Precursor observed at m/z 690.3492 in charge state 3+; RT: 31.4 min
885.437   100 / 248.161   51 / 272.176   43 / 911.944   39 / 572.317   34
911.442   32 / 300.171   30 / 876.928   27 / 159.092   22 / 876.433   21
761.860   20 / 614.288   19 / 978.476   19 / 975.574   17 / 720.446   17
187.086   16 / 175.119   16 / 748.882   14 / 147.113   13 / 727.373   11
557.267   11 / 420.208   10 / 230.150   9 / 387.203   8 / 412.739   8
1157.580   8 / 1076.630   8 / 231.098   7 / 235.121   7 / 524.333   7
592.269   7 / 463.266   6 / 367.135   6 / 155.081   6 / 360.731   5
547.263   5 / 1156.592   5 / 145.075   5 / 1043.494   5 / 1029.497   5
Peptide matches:
- LWSWGRNEKGQLGHGDTK (almost certain, 99%)
Modifications: none | Elemental formula: C91H137N29O27 | Theoretical neutral mass: 2068.0239 Da | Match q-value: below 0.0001 | Protein match: Protein RCC2 (Rcc2, Q8BK67) | Taxon: Mus musculus | Precursor neutral mass: 2068.026 Da
Explained peaks:
885.437   100 [y16²⁺] / 248.161   51 [y2] / 272.176   43 [a2] / 911.944   39 [b16²⁺+i] / 572.317   34 [none]
911.442   32 [b16²⁺] / 300.171   30 [b2] / 876.928   27 [y16-NH3²⁺] / 159.092   22 [imm(W)] / 876.433   21 [y16-H2O²⁺]
761.860   20 [none] / 614.288   19 [y6] / 978.476   19 [y17²⁺] / 975.574   17 [none] / 720.446   17 [none]
187.086   16 [none] / 175.119   16 [none] / 748.882   14 [y14²⁺] / 147.113   13 [y1] / 727.373   11 [y7]
557.267   11 [y5] / 420.208   10 [y4] / 230.150   9 [y2-H2O] / 387.203   8 [b3] / 412.739   8 [none]
1157.580   8 [b9] / 1076.630   8 [none] / 231.098   7 [none] / 235.121   7 [none] / 524.333   7 [none]
592.269   7 [none] / 463.266   6 [none] / 367.135   6 [internal GHGD] / 155.081   6 [none] / 360.731   5 [none]
547.263   5 [none] / 1156.592   5 [none] / 145.075   5 [none] / 1043.494   5 [none] / 1029.497   5 [b8]

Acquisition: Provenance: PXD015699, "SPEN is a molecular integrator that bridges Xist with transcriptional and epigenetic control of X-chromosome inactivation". Sample source (organism): Mus musculus. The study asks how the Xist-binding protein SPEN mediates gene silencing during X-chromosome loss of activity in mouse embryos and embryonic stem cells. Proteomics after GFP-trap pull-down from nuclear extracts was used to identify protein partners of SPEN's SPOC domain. Conditions of this sample: material: nuclear extract; extract: GFP-trap immunoprecipitate. Protease: trypsin. Setup: Q Exactive HF-X, HCD.